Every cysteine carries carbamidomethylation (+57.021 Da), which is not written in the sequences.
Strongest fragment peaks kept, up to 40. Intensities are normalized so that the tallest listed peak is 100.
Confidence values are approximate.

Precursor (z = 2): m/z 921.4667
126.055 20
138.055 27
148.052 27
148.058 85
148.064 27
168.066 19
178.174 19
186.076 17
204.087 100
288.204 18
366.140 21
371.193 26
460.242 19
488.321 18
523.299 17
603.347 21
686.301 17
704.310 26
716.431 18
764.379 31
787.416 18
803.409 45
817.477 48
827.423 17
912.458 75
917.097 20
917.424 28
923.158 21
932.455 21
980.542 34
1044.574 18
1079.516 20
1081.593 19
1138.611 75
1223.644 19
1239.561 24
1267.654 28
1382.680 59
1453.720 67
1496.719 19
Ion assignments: 288.204 [y2], 488.321 [y4], 603.347 [y5], 716.431 [y6], 817.477 [y7], 980.542 [y8], 1081.593 [y9], 1138.611 [y10], 1267.654 [y11], 1382.680 [y12], 1453.720 [y13], 827.423 [y15++], 460.242 [b5], 704.310 [b7], 371.193 [b4-H2O], 686.301 [b7-H2O], 912.458 [parent-H2O++]
Call: TSSIADEGTYTLDSILR (leaning); or TSSIADEGTYTLDSIIR (doubtful)
The I/L forms fit the peaks equally well.
Observed mass: 1840.919 Da

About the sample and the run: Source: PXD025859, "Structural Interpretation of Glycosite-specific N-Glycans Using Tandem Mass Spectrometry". Sample conditions: organism: Mus musculus; material: brain; treatment: untreated; extract: MAX glycopeptide enrichment. Digestion of the proteins employed trypsin. Which instrument and fragmentation? Orbitrap Fusion Lumos and HCD.